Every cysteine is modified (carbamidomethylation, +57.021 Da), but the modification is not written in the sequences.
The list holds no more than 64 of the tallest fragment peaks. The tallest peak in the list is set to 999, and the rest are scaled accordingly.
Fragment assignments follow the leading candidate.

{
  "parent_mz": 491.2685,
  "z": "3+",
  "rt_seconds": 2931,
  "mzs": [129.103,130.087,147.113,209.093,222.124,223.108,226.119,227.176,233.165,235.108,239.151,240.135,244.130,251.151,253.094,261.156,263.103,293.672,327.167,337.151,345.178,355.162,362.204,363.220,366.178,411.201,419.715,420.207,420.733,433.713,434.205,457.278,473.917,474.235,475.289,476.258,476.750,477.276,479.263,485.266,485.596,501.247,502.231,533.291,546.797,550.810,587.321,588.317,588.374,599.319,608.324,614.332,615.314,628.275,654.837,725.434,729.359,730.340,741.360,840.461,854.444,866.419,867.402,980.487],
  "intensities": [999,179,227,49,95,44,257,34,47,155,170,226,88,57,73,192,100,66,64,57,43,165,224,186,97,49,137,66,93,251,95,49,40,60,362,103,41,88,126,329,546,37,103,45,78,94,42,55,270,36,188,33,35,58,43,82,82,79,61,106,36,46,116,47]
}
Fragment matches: [(129.103, "y1-H2O"), (485.596, "parent-NH3+++"), (475.289, "y4"), (485.266, "parent-H2O+++"), (588.374, "y5"), (433.713, "b7-H2O++"), (147.113, "y1"), (240.135, "b2-NH3"), (362.204, "y3"), (261.156, "y2"), (608.324, "y10++"), (363.220, "y6++"), (130.087, "y1-NH3"), (239.151, "b2-H2O"), (355.162, "b3-NH3"), (235.108, "int(DF-CO)"), (479.263, "int(IDHL)"), (867.402, "b7-NH3"), (840.461, "y7"), (502.231, "b4-NH3"), (263.103, "int(DF)"), (366.178, "int(IDH)"), (434.205, "b7-NH3++"), (550.810, "y9++"), (420.733, "y7++"), (244.130, "y2-NH3"), (477.276, "y8++"), (729.359, "b6-H2O"), (725.434, "y6"), (730.340, "b6-NH3"), (546.797, "b9-H2O++"), (253.094, "int(DH)"), (251.151, "int(HL)"), (457.278, "y4-H2O"), (980.487, "b8-NH3"), (866.419, "b7-H2O"), (654.837, "b11-NH3++"), (345.178, "y3-NH3"), (501.247, "b4-H2O"), (599.319, "y10-H2O++"), (615.314, "b5-NH3"), (227.176, "int(LL)"), (614.332, "b5-H2O")]
Sequence: QKDFIDHLLTNK
Confidence in the match: very high
Could also be: none
Modified residues: none | Calculated mass: 1470.7831 Da | Protein match: Fumarate reductase flavoprotein subunit (frdA, A0AA86AJI6) | Observed mass: 1470.784 Da | Order not fixed by the main ion series: Q1-K2

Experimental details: Species listed for the study: Sulfurospirillum multivorans and Sulfurospirillum cavolei NBRC 109482. Sample conditions: material: cells; extract: crude extract, short SDS gel cleanup. The proteins had been digested by trypsin. Fragment spectra were generated by HCD and measured on Orbitrap Fusion.